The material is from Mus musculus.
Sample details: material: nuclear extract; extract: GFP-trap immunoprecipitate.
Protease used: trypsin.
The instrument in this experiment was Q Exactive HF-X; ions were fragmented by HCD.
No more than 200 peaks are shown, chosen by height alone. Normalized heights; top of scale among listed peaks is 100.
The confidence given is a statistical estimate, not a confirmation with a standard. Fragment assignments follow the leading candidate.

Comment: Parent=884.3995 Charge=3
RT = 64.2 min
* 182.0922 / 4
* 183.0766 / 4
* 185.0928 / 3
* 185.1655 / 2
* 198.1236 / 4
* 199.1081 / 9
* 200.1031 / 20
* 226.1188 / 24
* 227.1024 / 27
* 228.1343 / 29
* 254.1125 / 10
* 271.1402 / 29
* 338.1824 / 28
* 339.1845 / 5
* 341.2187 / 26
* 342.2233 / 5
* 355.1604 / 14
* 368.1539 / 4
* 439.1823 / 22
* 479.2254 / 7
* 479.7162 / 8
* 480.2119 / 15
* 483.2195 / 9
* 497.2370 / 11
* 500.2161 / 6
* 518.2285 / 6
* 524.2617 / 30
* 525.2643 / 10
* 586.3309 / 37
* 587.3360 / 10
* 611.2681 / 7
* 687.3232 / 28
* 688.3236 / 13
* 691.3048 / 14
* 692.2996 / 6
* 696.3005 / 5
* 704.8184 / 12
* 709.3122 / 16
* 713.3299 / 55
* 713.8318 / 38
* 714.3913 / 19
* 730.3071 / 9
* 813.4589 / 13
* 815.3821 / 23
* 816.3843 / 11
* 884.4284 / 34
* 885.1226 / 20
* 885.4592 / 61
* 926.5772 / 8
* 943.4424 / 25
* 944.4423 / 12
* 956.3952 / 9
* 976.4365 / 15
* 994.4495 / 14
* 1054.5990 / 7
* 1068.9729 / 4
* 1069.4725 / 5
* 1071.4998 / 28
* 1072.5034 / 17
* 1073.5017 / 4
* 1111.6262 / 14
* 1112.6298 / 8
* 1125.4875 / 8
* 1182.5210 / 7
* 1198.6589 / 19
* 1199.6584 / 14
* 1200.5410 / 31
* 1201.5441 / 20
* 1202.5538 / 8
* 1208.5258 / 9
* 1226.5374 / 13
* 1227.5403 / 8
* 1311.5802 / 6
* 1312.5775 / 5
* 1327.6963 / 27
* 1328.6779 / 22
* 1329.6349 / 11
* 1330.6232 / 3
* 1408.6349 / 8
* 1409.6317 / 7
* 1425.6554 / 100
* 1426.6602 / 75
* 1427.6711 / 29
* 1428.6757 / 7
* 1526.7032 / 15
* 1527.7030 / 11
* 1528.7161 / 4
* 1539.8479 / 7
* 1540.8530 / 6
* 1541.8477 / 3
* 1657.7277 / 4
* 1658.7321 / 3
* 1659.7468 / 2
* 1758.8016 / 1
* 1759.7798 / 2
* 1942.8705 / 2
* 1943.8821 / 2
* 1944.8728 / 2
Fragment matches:
338.18,y2 +YR
524.26,y3 +W
687.32,y4 +Y
815.38,y5 +Q
943.44,y6 +Q
1071.50,y7 +Q
1200.54,y8 +E
1425.66,y10 +PQ
713.33,y10++
1526.70,y11 +T
1758.80,y13 +TM
1942.87,y15 +PS
200.10,b2 +QA
271.14,b3 +A
497.24,b5 +PE
709.31,b7 +PD
994.45,b10 +PST
1125.49,b11 +M
1226.54,b12 +T
1311.58,y9-NH3
1408.63,y10-NH3
704.82,y10-NH3++
1068.97,y17-H2O++
182.09,b2-H2O
183.08,b2-NH3
254.11,b3-NH3
479.23,b5-H2O
480.21,b5-NH3
691.30,b7-H2O
976.44,b10-H2O
1208.53,b12-H2O
185.09,internal PS
198.12,internal PQ-CO
199.11,internal TP
226.12,internal PQ
227.10,internal PE
355.16,internal PQE
439.18,internal PEPD
483.22,internal PQEQ
518.23,internal PSTMT
339.18,y2 isotope
525.26,y3 isotope
688.32,y4 isotope
713.83,y10++ isotope
816.38,y5 isotope
944.44,y6 isotope
1069.47,y17-H2O++ isotope
1072.50,y7 isotope
1073.50,y7 2nd isotope
1201.54,y8 isotope
1202.55,y8 2nd isotope
1227.54,b12 isotope
1312.58,y9-NH3 isotope
1409.63,y10-NH3 isotope
1426.66,y10 isotope
1427.67,y10 2nd isotope
1428.68,y10 3rd isotope
1527.70,y11 isotope
1528.72,y11 2nd isotope
1943.88,y15 isotope
1944.87,y15 2nd isotope
Best hit: QAAPEPDPSTMTPQEQQQYWYR
P(correct): 99%
Alternatives: nothing close
Modified residues: none
Molecular formula: C116H167N31O39S
Explained intensity: 68%
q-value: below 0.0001
Protein's organism: Mus musculus